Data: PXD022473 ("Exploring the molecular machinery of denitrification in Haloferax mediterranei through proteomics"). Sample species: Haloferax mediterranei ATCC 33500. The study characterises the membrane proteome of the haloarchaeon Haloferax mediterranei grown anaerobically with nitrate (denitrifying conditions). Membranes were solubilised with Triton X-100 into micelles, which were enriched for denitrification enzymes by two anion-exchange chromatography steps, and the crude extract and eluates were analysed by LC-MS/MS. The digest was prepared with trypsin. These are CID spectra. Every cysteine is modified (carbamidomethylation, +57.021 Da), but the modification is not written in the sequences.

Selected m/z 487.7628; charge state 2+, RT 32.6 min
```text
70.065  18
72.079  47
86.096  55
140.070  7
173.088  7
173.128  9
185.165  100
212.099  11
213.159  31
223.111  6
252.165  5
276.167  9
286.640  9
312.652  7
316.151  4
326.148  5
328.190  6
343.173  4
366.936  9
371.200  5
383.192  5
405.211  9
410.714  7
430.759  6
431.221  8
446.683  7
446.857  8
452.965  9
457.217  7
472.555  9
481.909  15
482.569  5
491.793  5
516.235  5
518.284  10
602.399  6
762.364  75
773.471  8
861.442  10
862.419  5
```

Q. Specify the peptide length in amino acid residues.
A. It has 8 residues.

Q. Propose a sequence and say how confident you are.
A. IVDELETR
Confidence: high, 95%

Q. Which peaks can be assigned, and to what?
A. 185.165 a2+, 762.364 y6+, 86.096 L/I immonium, 72.079 V immonium, 213.159 b2+, 861.442 y7+, 518.284 y4+, 276.167 y2+, 405.211 y3+, 431.221 y7++, 328.190 b3+

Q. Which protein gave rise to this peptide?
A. Amidohydrolase (abgB, I3R4L9), residues 34 to 41; number of other genes with the same peptide: 1.